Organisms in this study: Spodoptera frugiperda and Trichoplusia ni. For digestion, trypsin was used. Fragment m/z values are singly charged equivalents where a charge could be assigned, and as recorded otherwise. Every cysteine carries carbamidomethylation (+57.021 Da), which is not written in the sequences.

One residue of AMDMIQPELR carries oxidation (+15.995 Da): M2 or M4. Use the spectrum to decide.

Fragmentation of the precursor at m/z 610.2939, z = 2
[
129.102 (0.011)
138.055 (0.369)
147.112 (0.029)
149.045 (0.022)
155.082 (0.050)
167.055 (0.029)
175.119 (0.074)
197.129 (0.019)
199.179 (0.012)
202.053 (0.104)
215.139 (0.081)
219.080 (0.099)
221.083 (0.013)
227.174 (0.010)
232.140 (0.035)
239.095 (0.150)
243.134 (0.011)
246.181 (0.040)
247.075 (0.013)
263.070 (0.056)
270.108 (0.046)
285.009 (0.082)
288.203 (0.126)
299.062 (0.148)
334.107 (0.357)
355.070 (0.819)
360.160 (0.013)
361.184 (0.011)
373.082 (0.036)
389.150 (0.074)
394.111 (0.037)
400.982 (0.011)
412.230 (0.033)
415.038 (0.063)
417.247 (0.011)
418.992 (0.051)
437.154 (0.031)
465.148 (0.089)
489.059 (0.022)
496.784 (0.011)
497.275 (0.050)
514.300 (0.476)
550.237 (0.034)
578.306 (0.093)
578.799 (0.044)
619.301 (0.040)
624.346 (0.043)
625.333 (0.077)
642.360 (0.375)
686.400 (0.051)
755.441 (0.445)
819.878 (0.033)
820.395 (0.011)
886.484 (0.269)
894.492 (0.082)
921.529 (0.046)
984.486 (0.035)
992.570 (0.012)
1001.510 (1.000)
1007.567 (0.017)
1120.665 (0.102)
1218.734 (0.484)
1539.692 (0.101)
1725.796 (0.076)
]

Judged by b3 at 334.107, y7 at 886.484 and y8 at 1001.510, the fit is to M2 and not to M4. Result: site M2, AM(+15.99)DMIQPELR.

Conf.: almost certain
Annotation:
y8 1001.51
y4 514.30
y6 755.44
y5 642.36
b3 334.11
y7 886.48
y2 288.20
b2 219.08
b4 465.15
internal EL-CO 215.14
y5-NH3 625.33
y1 175.12
internal M(+15.99)D 263.07
b2-CH4SO 155.08
y4-NH3 497.28
b3-CH4SO 270.11
y5-H2O 624.35
internal M(+15.99)DM 394.11
y8-NH3 984.49
a4 437.15
internal DM 247.08
internal DMI 360.16
internal EL 243.13
y3 417.25